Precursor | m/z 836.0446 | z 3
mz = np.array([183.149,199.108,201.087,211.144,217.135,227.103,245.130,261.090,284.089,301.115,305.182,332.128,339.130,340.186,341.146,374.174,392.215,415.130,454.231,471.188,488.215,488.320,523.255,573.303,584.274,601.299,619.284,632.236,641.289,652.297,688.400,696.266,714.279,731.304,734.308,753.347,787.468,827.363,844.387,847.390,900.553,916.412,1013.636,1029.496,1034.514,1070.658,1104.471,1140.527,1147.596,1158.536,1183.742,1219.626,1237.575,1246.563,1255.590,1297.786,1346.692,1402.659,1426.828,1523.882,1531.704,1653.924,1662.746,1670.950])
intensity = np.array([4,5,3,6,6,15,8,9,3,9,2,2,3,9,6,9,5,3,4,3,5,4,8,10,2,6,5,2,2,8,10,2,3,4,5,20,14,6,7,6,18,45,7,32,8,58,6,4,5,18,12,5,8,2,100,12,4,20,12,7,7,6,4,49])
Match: GNEMAEVLMEFPELYTEMSGTK [99%]
Chemical formula: C108H168N24O38S3; Matched intensity: 56%; Bond coverage: 15 of 21; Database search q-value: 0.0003; Source protein: V-type proton ATPase catalytic subunit A (VMA1, P17255); Protein positions: 742-763; Observed mass: 2505.112 Da
Matched peaks: 199.108 is PE-CO internal, 201.087 is AE internal, 217.135 is FP-CO internal, 227.103 is PE internal, 245.130 is FP internal, 261.090 is EM internal, 284.089 is b3-NH3, 301.115 is b3, 305.182 is y3, 332.128 is EMA internal, 340.186 is PEL internal, 374.174 is LME internal, 392.215 is y4, 415.130 is b4-NH3, 523.255 is y5, 632.236 is b6, 652.297 is y6, 714.279 is b7-NH3, 731.304 is b7, 753.347 is y7, 827.363 is b8-NH3, 844.387 is b8, 916.412 is y8, 1029.496 is y9, 1104.471 is b10, 1140.527 is y10-H2O, 1158.536 is y10, 1237.575 is y11-H2O, 1255.590 is y11, 1402.659 is y12, 1531.704 is y13, 1662.746 is y14

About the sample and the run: Derived from Saccharomyces cerevisiae. The protease here was trypsin. MS used: Orbitrap Fusion Lumos. Peaks come from MaxQuant's processed lists, in which most multiply charged fragments are given as 1+.